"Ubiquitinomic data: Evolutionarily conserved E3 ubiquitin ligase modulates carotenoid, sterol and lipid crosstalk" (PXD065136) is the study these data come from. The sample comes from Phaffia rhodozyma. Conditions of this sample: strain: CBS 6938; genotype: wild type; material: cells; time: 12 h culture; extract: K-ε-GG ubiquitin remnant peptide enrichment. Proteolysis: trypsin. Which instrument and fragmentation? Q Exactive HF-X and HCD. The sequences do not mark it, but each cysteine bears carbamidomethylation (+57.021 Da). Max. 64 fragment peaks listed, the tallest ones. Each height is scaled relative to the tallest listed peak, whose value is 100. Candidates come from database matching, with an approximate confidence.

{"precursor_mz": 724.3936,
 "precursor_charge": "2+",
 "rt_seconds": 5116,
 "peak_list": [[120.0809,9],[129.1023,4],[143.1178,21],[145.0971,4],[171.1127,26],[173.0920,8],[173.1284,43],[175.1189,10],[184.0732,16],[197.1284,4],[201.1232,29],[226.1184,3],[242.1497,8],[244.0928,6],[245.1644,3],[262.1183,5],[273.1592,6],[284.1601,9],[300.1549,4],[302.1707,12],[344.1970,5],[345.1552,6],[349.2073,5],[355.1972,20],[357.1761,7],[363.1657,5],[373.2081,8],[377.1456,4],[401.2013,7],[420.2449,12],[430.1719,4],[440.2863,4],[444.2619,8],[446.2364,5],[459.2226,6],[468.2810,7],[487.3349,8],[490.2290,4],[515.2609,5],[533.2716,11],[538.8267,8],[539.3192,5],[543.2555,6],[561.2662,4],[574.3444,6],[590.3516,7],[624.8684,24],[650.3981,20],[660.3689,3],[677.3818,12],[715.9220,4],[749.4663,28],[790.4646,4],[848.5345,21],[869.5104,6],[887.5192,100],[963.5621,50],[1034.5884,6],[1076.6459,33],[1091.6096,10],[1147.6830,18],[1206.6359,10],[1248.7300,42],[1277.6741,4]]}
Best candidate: GLAN(deam)GFPLSGIATTK [very strong]
Mods: deamidation on N4 | Theoretical neutral mass: 1446.7718 Da | Backbone bonds with an ion: 10 of 14 | From protein: Acetylornithine aminotransferase (A0A0F7SP53) | Protein positions: 309-323 | Precursor neutral mass: 1446.773 Da
Peaks accounted for: 120.0809: imm(F), 129.1023: y_1-H2O, 143.1178: a_2, 171.1127: b_2, 242.1497: b_3, 244.0928: int. AN(deam)G, 300.1549: int. LAN(deam), 349.2073: y_3, 355.1972: int. PLSG, 357.1761: b_4, 420.2449: y_4, 444.2619: y_9²⁺, 468.2810: int. PLSGI, 533.2716: a_6, 539.3192: int. PLSGIA, 543.2555: b_6-H2O, 561.2662: b_6, 590.3516: y_6, 677.3818: y_7, 790.4646: y_8, 869.5104: y_9-H2O, 887.5192: y_9, 1034.5884: y_10, 1091.6096: y_11, 1206.6359: y_12, 1277.6741: y_13